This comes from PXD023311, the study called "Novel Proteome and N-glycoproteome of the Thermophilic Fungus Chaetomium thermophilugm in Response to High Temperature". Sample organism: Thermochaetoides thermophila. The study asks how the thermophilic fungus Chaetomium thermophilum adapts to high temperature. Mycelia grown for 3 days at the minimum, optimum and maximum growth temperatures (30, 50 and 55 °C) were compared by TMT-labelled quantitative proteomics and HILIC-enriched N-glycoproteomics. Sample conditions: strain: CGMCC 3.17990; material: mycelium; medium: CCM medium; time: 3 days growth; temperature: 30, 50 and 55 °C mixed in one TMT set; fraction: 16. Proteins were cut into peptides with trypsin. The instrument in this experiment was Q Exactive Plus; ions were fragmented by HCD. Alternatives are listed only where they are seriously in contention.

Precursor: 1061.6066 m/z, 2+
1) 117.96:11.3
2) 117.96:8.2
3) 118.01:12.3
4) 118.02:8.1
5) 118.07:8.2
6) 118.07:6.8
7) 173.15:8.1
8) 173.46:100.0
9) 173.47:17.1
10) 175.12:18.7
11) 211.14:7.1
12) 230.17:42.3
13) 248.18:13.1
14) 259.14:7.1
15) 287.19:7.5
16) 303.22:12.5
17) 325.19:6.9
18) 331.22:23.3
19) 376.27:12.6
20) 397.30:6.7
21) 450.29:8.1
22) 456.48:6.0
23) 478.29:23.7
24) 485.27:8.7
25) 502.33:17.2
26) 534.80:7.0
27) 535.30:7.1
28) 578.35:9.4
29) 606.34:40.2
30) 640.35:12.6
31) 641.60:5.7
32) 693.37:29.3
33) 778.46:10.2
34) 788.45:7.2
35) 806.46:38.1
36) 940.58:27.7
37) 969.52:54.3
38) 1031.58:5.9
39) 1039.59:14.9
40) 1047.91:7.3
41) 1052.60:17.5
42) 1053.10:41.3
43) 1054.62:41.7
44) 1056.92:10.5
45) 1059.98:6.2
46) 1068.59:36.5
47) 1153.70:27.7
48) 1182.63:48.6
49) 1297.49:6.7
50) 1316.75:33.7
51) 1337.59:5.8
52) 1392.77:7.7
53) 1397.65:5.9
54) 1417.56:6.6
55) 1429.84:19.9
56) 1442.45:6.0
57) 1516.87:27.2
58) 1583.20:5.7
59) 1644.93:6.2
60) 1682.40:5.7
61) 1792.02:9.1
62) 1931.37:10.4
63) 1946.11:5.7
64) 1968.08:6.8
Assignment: (+229.16)-TFQSLYVNPLVEILTR
Certainty: 99%
Lower-ranked matches: none
Modifications: a TMT 6/10/11-plex tag on the N-terminus | Chemical formula: C96[13C]4H161N22[15N]O27 | Theoretical neutral mass: 2121.2037 Da | Precursor error: -2.4 ppm | Matched intensity: 65% | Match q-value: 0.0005 | Protein match: Altered inheritance of mitochondria protein 6 (CTHT_0066120, G0SGF3) | Species: Chaetomium thermophilum | Precursor neutral mass: 2121.199 Da | Order taken from the database: P9-L10, V11-E12, I13-T15
Peak identities: 175.12 (y1); 211.14 (PL internal); 230.17 (tag ion); 259.14 (y2-NH3); 303.22 (a1); 325.19 (NPL internal); 331.22 (b1); 450.29 (a2); 478.29 (b2); 502.33 (y4); 578.35 (a3); 606.34 (b3); 693.37 (b4); 778.46 (a5); 788.45 (b5-H2O); 806.46 (b5); 940.58 (y8); 969.52 (b6); 1052.60 (precursor-H2O++); 1053.10 (precursor-NH3++); 1054.62 (y9); 1068.59 (b7); 1153.70 (y10); 1182.63 (b8); 1316.75 (y11); 1392.77 (b10); 1429.84 (y12); 1516.87 (y13); 1644.93 (y14); 1792.02 (y15)